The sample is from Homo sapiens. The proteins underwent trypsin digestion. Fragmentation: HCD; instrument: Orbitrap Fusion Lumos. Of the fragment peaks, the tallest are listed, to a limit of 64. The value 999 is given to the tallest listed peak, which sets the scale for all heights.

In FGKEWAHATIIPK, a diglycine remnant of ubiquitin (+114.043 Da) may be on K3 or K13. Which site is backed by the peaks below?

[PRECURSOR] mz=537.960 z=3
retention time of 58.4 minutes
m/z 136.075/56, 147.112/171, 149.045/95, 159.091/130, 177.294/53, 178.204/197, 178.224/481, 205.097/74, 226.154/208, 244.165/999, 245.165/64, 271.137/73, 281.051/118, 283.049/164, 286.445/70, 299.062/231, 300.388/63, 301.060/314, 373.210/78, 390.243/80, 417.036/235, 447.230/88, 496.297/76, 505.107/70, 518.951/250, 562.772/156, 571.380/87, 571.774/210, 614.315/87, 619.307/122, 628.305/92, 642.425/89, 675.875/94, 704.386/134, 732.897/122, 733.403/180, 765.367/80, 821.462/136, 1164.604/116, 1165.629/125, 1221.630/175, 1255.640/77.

The modification is assigned to K3: FGK(gg)EWAHATIIPK. y1 at 147.112, y2 at 244.165 and b9²⁺ at 571.774: consistent with K3, not with K13.

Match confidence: high, 99%
Fragment annotation: 147.112 y1, 159.091 W immonium, 205.097 b2, 226.154 y2-H2O, 244.165 y2, 390.243 y7²⁺, 447.230 b3, 562.772 b9-H2O²⁺, 571.380 y5, 571.774 b9²⁺, 619.307 b10-H2O²⁺, 628.305 b10²⁺, 642.425 y6, 704.386 y11²⁺, 732.897 y12²⁺, 733.403 y12²⁺+i, 1165.629 y10, 1255.640 b10